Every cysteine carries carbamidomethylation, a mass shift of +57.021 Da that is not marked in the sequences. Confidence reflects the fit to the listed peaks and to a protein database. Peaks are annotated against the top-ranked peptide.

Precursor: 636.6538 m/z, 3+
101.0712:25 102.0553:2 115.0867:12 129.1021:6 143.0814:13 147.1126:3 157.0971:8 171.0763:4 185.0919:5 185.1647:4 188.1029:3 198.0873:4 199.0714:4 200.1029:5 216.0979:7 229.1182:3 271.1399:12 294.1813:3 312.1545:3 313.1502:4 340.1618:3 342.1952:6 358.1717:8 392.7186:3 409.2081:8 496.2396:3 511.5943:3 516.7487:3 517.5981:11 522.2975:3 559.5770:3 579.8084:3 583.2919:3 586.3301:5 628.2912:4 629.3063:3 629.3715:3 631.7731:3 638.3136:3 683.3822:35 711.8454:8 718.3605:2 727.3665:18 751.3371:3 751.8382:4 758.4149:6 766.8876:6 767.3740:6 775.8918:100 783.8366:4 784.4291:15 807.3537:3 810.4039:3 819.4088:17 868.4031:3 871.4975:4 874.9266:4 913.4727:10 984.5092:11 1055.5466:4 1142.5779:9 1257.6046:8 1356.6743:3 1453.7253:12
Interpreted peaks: 775.8918 -> y15++, 683.3822 -> y6, 101.0712 -> Q immonium, 727.3665 -> y14++, 819.4088 -> y16++, 784.4291 -> y7, 143.0814 -> b2, 271.1399 -> b3, 115.0867 -> a2, 1453.7253 -> y14, 984.5092 -> y9, 913.4727 -> y8, 1142.5779 -> y11, 409.2081 -> int PPVD, 1257.6046 -> y12, 157.0971 -> int SP-CO, 358.1717 -> b4, 216.0979 -> int QS, 129.1021 -> y1-H2O, 342.1952 -> y6++, 766.8876 -> y15-H2O++, 767.3740 -> y15-NH3++, 185.0919 -> int SP, 586.3301 -> y5, 200.1029 -> int AQ, 198.0873 -> int QS-H2O, 1055.5466 -> y10, 313.1502 -> int QSP, 874.9266 -> y17-NH3++, 496.2396 -> int PPVDS, 188.1029 -> int QS-CO, 1356.6743 -> y13, 147.1126 -> y1, 810.4039 -> y16-H2O++, 392.7186 -> y7++, 294.1813 -> int PPV, 312.1545 -> int PVD, 340.1618 -> b4-H2O, 629.3063 -> y12++, 718.3605 -> y14-H2O++, 102.0553 -> E immonium
Suggested sequence: AAQSPPVDSAAETPPREGK (confidence 0.99)
Modified residues: none | Theoretical neutral mass: 1906.9385 Da | Error: +0.6 ppm | Bonds covered: 14 of 18 | Residues the ladder does not order: P15-G18

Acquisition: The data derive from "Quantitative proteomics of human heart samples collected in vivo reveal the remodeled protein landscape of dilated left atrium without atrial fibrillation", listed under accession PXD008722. Material from Homo sapiens was analysed. Sample details: material: right atrium biopsy; clinical group: mitral valve regurgitation; fraction: 9. The peptides come from proteins digested with trypsin. Peptides were fragmented with HCD and the spectra were recorded on Q Exactive.